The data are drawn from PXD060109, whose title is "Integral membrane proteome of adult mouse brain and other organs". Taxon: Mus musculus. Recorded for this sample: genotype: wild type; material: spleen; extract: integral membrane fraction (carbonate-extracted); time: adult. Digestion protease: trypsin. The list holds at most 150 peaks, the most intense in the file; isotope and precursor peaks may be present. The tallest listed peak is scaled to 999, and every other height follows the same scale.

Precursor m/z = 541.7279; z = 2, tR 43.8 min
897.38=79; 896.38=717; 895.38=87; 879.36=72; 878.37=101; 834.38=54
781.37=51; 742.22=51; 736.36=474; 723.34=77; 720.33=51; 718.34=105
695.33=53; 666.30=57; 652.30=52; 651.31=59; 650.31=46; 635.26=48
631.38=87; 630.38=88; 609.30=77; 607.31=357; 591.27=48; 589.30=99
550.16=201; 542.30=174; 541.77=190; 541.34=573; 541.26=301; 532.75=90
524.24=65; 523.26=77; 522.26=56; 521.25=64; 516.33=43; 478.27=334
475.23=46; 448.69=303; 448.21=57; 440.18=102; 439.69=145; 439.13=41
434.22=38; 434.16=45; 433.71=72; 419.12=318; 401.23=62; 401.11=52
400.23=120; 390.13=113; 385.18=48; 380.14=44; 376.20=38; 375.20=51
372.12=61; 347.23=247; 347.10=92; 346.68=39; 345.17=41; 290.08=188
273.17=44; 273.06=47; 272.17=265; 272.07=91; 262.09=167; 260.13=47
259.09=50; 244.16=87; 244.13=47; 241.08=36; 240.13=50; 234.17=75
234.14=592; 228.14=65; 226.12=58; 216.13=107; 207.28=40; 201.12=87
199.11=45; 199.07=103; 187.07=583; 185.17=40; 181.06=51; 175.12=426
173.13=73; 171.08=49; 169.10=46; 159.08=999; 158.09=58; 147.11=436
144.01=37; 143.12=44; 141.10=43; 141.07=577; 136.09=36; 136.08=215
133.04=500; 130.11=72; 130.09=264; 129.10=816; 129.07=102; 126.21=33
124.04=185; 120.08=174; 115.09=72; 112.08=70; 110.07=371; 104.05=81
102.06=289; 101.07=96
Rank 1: GEC[+57.0215]EEMLSK 0.99
Molecular formula: C42H71N11O18S2
Calculated monoisotopic mass: 1081.4420 Da
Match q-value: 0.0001
Protein match: Multimerin-1 (Mmrn1, B2RPV6)
Residues the ladder does not order: G1-E2
Peak annotations:
imm(E) 102.06
imm(M) 104.05
y1-18 129.10
y1-17 130.09
y1-18 M+1 130.11
imm(C(cam)) 133.04
y1 147.11
a2 159.08
int LS-28 173.13
b2 187.07
int LS 201.12
y2-18 216.13
y2 234.14
int EE-18 241.08
int EE 259.09
int EC[+57.0215]-28 262.09
int EC[+57.0215]-18 272.07
int EC[+57.0215] 290.08
b3 347.10
y3 347.23
int EEM-18 372.12
int EEM 390.13
int EC[+57.0215]E-18 401.11
int EC[+57.0215]E 419.12
y7-18^2 439.69
y7-17^2 440.18
y7^2 448.69
y4 478.27
int C[+57.0215]EEM 550.16
y5-18 589.30
y5 607.31
y6-18 718.34
y6 736.36
y7-18 878.37
y7-17 879.36
y7 896.38
y7 M+1 897.38